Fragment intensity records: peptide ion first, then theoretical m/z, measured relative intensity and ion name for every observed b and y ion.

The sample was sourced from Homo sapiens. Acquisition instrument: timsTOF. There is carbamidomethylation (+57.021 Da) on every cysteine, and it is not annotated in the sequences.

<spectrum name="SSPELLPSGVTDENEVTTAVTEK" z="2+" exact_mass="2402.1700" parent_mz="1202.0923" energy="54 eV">
<mz>401.167 514.251 627.335 724.388 749.404 848.472 967.509 977.515 1535.744 1679.797</mz>
<intensity>58 100 90 53 47 50 9 24 64 23</intensity>
<ann>"b4" "b5" "b6" "b7" "y7" "y8" "b10" "y9" "y14" "y16"</ann>
</spectrum>

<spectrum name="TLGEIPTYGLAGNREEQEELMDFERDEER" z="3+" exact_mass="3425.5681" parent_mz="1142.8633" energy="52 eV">
<mz>401.203 433.204 514.287 980.443 1457.151</mz>
<intensity>99 74 100 45 97</intensity>
<ann>"b4" "y3" "b5" "y7" "y24^2+"</ann>
</spectrum>

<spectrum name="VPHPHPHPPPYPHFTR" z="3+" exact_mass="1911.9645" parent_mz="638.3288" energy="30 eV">
<mz>334.187 401.709 507.761 556.288 624.817 657.347 802.411 820.410 899.464 907.455 1014.516 1111.568 1345.680</mz>
<intensity>79 81 100 64 59 61 21 83 10 10 39 29 54</intensity>
<ann>"b3" "b7^2+" "y8^2+" "y9^2+" "y10^2+" "y5" "b7" "y6" "b8" "y15^2+" "y8" "y9" "y11"</ann>
</spectrum>

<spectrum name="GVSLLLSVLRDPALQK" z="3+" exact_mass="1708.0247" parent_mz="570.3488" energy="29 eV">
<mz>388.255 520.317 556.345 563.833 620.375 676.917 733.459 776.975 940.557 1126.658 1239.742</mz>
<intensity>12 31 20 36 35 43 100 44 5 18 4</intensity>
<ann>"y3" "y9^2+" "y5" "y10^2+" "y11^2+" "y12^2+" "y13^2+" "y14^2+" "y8" "y10" "y11"</ann>
</spectrum>

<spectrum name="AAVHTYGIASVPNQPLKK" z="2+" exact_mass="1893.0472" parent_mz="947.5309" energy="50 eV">
<mz>379.209 480.257 485.345 643.320 700.341 813.425 824.499 884.462 971.495 1010.599 1070.563 1081.636 1194.720 1409.717 1414.805 1515.853</mz>
<intensity>100 91 32 53 33 38 39 32 21 45 15 40 34 66 49 45</intensity>
<ann>"b4" "b5" "y4" "b6" "b7" "b8" "y7" "b9" "b10" "y9" "b11" "y10" "y11" "b14" "y13" "y14"</ann>
</spectrum>

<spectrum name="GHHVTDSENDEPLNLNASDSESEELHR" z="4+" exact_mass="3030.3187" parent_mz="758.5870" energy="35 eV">
<mz>332.147 425.262 594.760 611.242 630.279 687.300 716.310 743.842 770.379 773.332 800.864 863.364 899.422 905.932 970.453 977.407 986.454 1027.967 1084.988 1101.481 1188.513 1221.477</mz>
<intensity>45 49 34 31 54 72 63 93 32 66 79 37 48 75 100 20 51 59 57 42 41 35</intensity>
<ann>"b3" "y3" "y10^2+" "b11^2+" "y11^2+" "y12^2+" "b13^2+" "y13^2+" "y6" "b14^2+" "y14^2+" "b8" "y7" "y16^2+" "y17^2+" "b9" "y8" "y18^2+" "y19^2+" "y9" "y10" "b11"</ann>
</spectrum>

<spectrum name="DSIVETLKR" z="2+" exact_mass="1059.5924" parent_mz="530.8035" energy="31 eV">
<mz>415.219 416.298 517.346 544.261 646.388 745.457 858.541</mz>
<intensity>46 44 44 28 100 36 6</intensity>
<ann>"b4" "y3" "y4" "b5" "y5" "y6" "y7"</ann>
</spectrum>

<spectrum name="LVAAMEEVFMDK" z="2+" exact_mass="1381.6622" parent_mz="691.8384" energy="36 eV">
<mz>262.140 284.197 355.234 393.180 540.249 639.317 768.360 897.402 1028.443 1099.480 1170.517</mz>
<intensity>80 74 84 69 100 36 91 52 54 60 78</intensity>
<ann>"y2" "b3" "b4" "y3" "y4" "y5" "y6" "y7" "y8" "y9" "y10"</ann>
</spectrum>